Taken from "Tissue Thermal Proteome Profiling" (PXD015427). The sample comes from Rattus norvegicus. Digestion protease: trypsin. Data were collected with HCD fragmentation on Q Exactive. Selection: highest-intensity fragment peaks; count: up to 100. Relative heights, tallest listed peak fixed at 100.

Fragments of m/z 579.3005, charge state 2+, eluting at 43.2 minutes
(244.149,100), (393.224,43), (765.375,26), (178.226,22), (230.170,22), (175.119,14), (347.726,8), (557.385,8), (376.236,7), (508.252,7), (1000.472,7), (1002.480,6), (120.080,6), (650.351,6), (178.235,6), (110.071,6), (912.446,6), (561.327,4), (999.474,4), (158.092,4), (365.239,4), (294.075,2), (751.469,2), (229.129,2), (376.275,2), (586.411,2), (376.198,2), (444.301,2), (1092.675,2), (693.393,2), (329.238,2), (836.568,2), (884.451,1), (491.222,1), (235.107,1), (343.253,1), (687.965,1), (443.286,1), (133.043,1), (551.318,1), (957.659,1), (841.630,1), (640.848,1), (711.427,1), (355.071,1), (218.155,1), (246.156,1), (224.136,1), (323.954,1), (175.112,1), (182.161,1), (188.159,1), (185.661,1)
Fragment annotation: y(1) +R = 175.12, y(2) +A = 246.16, y(3) +F = 393.22, y(4) +N(deam) = 508.25, b(3) +(tmt)-YWA = 650.35, b(4) +N(deam) = 765.38, b(5) +F = 912.45, y(1)-NH3 = 158.09, y(2)-NH3 = 229.13, y(3)-NH3 = 376.20, y(4)-NH3 = 491.22, a(1) = 365.24, a(2) = 551.32, a(5) = 884.45, immonium F = 120.08, cleaved tag = 230.17
What it could be:
  (tmt)-YWAN(deam)FAR (0.95)
Calculated mass: 1156.5868 Da
Error: -0.3 ppm
Cleavages seen: 4 of 6